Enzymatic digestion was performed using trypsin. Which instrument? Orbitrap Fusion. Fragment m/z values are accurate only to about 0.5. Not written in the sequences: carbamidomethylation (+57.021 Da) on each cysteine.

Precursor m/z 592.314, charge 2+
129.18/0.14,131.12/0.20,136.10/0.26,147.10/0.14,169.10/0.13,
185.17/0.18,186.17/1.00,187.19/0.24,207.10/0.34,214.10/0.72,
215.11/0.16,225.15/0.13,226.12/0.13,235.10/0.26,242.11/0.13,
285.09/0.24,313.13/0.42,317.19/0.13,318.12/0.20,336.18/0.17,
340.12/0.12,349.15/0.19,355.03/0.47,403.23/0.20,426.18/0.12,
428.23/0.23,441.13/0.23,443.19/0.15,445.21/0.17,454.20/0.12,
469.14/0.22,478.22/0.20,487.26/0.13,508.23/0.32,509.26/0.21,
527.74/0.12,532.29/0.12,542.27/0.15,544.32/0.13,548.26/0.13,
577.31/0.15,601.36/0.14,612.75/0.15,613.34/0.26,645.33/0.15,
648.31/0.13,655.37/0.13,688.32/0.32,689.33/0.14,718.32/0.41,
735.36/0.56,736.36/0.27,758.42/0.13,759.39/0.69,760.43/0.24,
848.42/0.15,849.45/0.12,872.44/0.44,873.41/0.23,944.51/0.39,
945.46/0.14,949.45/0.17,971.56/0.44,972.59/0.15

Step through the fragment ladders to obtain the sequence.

The 2+ precursor ion, m/z 592.314, has neutral mass 1182.613 Da.

y series, read from the C-terminus, beginning at water plus a proton (19.018):
y1 147.10: +128.08 = K/Q
y3 349.15: +202.05 = a mass that would fit A + M, or D + S, or T + T
y4 478.22: +129.07 = E
y5 577.31: +99.09 = V
y6 648.31: +71.00 = A
y7 735.36: +87.05 = S
y8 848.42: +113.06 = L/I
y9 949.45: +101.03 = T
From: last y ion; to: whole peptide (MH+); difference: 234.17 = a mass that would fit A + Y, or F + S, or H + P, or M(+15.99) + S

The b ions, taken from the N-terminus, build up from a proton (1.007):
b2 235.10: +234.09 = a mass that would fit A + Y, or F + S, or H + P, or M(+15.99) + S
b3 336.18: +101.08 = T

Combined: [gap 234.09]TLSAVE[gap 202.05](K/Q). These steps give only the mass of each gap. L is written for L/I.

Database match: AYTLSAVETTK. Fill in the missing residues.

234.09: AY, 234.100 by calculation
202.05: TT, 202.095 by calculation
Peptide mass: 1182.613 Da (calculated).

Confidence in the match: confident
Identified fragments:
147.10 y1
349.15 y3
478.22 y4
577.31 y5
648.31 y6
735.36 y7
848.42 y8
949.45 y9
235.10 b2
336.18 b3
129.18 y1-18
318.12 b3-18
688.32 b7-18
207.10 a2
136.10 immonium Y
689.33 b7-18 M+1
736.36 y7 M+1